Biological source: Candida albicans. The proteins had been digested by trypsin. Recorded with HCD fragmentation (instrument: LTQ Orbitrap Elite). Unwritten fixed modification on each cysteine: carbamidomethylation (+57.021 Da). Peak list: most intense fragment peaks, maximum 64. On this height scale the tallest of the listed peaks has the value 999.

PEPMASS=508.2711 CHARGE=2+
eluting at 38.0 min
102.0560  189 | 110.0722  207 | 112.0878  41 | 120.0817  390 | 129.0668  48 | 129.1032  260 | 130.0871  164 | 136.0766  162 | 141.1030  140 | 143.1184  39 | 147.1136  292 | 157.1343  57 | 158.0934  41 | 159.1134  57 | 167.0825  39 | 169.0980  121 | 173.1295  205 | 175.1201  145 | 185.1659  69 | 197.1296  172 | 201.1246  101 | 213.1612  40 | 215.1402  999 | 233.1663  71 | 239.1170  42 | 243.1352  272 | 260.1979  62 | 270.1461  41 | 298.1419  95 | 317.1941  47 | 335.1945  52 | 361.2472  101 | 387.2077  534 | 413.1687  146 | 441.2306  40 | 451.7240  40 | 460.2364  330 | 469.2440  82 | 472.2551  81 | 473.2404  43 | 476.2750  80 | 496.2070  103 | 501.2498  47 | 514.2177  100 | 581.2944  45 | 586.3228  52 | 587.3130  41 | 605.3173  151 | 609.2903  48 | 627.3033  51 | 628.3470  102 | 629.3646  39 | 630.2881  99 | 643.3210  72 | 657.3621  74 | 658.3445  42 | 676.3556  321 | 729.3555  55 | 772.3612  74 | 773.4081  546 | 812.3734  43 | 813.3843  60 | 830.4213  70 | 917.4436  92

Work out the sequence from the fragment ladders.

Precursor m/z 508.2711, charge 2+, neutral mass 1014.528 Da.

From the C-terminus, the y series, with water plus one proton (19.018) as its origin:
y1 147.1136: +128.0958 = K
y2 260.1979: +113.0843 = L/I
y3 361.2472: +101.0493 = T
y4 476.2750: +115.0278 = D
y5 605.3173: +129.0423 = E
y6 676.3556: +71.0383 = A
y7 773.4081: +97.0525 = P
From the end of the y ladder to the whole peptide (MH+): 242.13 = a gap that could be E + L/I, or K + N

Partial sequence: [gap 242.13]PAEDTLK. Read L as L or I.

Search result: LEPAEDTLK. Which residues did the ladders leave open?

Gap 242.13 -> LE (242.127)
Peptide mass: 1014.523 Da (calculated).

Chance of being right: 99%
Annotation: {"y1": 147.1136, "y2": 260.1979, "y3": 361.2472, "y4": 476.2750, "y5": 605.3173, "y6": 676.3556, "y7": 773.4081, "y7 2+": 387.2077, "b2": 243.1352, "y1-H2O": 129.1032, "y1-NH3": 130.0871, "y6-H2O": 658.3445, "a2": 215.1402, "internal-PA-CO": 141.1030, "internal-PA": 169.0980, "internal-EPA": 298.1419, "internal-PAED": 413.1687, "internal-PAEDT": 514.2177, "internal-PAEDTL": 627.3033, "Imm-E": 102.0560}